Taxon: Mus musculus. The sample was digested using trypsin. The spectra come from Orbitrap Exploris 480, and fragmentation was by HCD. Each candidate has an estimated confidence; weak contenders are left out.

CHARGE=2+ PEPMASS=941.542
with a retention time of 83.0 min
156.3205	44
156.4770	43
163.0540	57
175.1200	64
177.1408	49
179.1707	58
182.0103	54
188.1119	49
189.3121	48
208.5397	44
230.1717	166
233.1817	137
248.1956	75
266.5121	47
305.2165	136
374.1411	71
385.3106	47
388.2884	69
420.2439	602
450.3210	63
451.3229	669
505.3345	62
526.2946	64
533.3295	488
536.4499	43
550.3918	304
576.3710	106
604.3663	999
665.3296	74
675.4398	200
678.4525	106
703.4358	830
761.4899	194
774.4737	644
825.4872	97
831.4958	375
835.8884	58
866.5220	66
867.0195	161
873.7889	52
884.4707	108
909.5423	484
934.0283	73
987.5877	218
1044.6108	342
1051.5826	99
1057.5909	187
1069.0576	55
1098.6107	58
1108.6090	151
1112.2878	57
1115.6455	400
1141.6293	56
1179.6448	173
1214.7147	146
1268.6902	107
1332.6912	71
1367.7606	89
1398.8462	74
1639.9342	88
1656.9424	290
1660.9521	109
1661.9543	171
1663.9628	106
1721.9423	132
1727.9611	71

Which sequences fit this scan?
[TMTpro]-DLAVAGPEM[Oxidation]QVK[TMTpro]
Probability correct: 99%

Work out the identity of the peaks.
b3 = 604.37 | b4 = 703.44 | y1 = 451.32 | b5 = 774.47 | b1 = 420.24 | b2 = 533.33 | precursor-CH4SO 2+ = 909.54 | y8-CH4SO = 1115.65 | b6 = 831.50 | y7-CH4SO = 1044.61 | y2 = 550.39 | y6-CH4SO = 987.59 | a4 = 675.44 | y4-CH4SO = 761.49 | b8 = 1057.59 | y8 = 1179.64 | y7 = 1108.61 | y9-CH4SO = 1214.71 | tag ion = 305.22 | b10-CH4SO = 1268.69 | a3 = 576.37 | y3 = 678.45 | y6 = 1051.58 | y4 = 825.49 | b11-CH4SO = 1367.76 | y11-CH4SO = 1398.85 | int PEM[Oxidation] = 374.14 | b10 = 1332.69 | y6 2+ = 526.29 | a2 = 505.33